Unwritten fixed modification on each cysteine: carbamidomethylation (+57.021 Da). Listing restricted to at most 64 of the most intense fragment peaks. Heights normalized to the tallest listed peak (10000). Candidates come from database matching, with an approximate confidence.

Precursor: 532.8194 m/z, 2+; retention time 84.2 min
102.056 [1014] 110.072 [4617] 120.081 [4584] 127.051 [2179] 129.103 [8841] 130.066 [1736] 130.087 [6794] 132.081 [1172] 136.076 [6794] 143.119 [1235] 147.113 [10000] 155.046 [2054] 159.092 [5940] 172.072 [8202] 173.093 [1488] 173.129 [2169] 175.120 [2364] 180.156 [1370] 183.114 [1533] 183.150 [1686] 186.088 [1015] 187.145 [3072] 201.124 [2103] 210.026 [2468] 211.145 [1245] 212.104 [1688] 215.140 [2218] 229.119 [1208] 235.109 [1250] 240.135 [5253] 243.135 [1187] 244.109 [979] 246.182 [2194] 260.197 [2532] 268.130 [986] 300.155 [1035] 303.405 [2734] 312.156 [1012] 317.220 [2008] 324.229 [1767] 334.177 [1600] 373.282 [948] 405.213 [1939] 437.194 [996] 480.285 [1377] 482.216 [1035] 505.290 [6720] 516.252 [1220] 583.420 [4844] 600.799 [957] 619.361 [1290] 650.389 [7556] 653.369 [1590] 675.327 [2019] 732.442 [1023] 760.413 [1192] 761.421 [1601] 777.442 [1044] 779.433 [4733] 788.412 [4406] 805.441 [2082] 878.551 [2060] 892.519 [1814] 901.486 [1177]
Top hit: WGTHPLLIK
Match confidence: firm
Modifications: none; Molecular formula: C52H81N13O11; Monoisotopic mass: 1063.6179 Da; Mass error: +6.0 ppm; Backbone bonds with an ion: 6 of 8; From protein: Ferrochelatase, mitochondrial (FeCh, Q9V9S8); Protein's organism: Drosophila melanogaster; Stretches of unproven order: T3-H4, P5-L6
Matched peaks:
102.056 [1014](unknown) 110.072 [4617](imm. H) 120.081 [4584](unknown) 127.051 [2179](unknown) 129.103 [8841](y1-H2O+) 130.066 [1736](unknown) 130.087 [6794](y1-NH3+) 132.081 [1172](unknown) 136.076 [6794](unknown) 143.119 [1235](unknown) 147.113 [10000](y1+) 155.046 [2054](unknown) 159.092 [5940](imm. W) 172.072 [8202](unknown) 173.093 [1488](unknown) 173.129 [2169](unknown) 175.120 [2364](unknown) 180.156 [1370](unknown) 183.114 [1533](unknown) 183.150 [1686](unknown) 186.088 [1015](unknown) 187.145 [3072](unknown) 201.124 [2103](unknown) 210.026 [2468](unknown) 211.145 [1245](unknown) 212.104 [1688](unknown) 215.140 [2218](unknown) 229.119 [1208](unknown) 235.109 [1250](unknown) 240.135 [5253](unknown) 243.135 [1187](unknown) 244.109 [979](b2+) 246.182 [2194](unknown) 260.197 [2532](y2+) 268.130 [986](unknown) 300.155 [1035](unknown) 303.405 [2734](unknown) 312.156 [1012](unknown) 317.220 [2008](unknown) 324.229 [1767](int(PLL)) 334.177 [1600](unknown) 373.282 [948](y3+) 405.213 [1939](unknown) 437.194 [996](unknown) 480.285 [1377](unknown) 482.216 [1035](b4+) 505.290 [6720](unknown) 516.252 [1220](unknown) 583.420 [4844](y5+) 600.799 [957](unknown) 619.361 [1290](unknown) 650.389 [7556](unknown) 653.369 [1590](unknown) 675.327 [2019](unknown) 732.442 [1023](unknown) 760.413 [1192](unknown) 761.421 [1601](unknown) 777.442 [1044](a7+) 779.433 [4733](unknown) 788.412 [4406](unknown) 805.441 [2082](b7+) 878.551 [2060](y8+) 892.519 [1814](unknown) 901.486 [1177](unknown)

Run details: organism=Drosophila melanogaster. The digesting enzyme was trypsin. Fragmented using HCD.